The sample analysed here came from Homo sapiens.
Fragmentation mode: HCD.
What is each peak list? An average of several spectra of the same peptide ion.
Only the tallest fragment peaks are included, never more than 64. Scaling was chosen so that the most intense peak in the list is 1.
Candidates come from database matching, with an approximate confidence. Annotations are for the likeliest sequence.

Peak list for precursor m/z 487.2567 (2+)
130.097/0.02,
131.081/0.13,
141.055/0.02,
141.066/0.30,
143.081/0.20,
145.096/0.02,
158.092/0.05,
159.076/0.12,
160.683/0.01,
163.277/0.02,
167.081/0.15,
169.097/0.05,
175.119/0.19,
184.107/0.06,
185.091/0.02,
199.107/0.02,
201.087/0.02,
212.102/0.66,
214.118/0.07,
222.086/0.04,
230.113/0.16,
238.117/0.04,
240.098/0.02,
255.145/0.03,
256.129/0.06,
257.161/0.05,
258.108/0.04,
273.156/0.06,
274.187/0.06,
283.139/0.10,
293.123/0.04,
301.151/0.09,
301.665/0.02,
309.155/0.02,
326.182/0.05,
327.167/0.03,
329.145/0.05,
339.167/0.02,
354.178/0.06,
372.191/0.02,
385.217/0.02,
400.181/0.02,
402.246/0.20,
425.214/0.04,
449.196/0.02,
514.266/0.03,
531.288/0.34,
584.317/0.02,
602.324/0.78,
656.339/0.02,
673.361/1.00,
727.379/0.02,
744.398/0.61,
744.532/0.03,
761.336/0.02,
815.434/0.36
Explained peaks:
| m/z | ion |
|---|---|
| 175.119 | y1 |
| 274.187 | y2 |
| 531.288 | y4 |
| 602.324 | y5 |
| 301.665 | y5^2 |
| 673.361 | y6 |
| 744.398 | y7 |
| 815.434 | y8 |
| 159.076 | b2 |
| 230.113 | b3 |
| 301.151 | b4 |
| 372.191 | b5 |
| 158.092 | y1-17 |
| 257.161 | y2-17 |
| 385.217 | y3-18 |
| 514.266 | y4-17 |
| 584.317 | y5-18 |
| 656.339 | y6-17 |
| 727.379 | y7-17 |
| 141.066 | b2-18 |
| 212.102 | b3-18 |
| 283.139 | b4-18 |
| 354.178 | b5-18 |
| 425.214 | b6-18 |
| 131.081 | a2 |
| 273.156 | a4 |
| 143.081 | AA internal |
| 214.118 | AAA internal |
| 240.098 | QE-18 internal |
| 258.108 | QE internal |
| 329.145 | AQE internal |
| 400.181 | AAQE internal |
Sequence: SAAAAAQEVR, secure
Calculated mass: 972.4989 Da
Share of listed intensity explained: 85%
Bonds covered: 7 of 9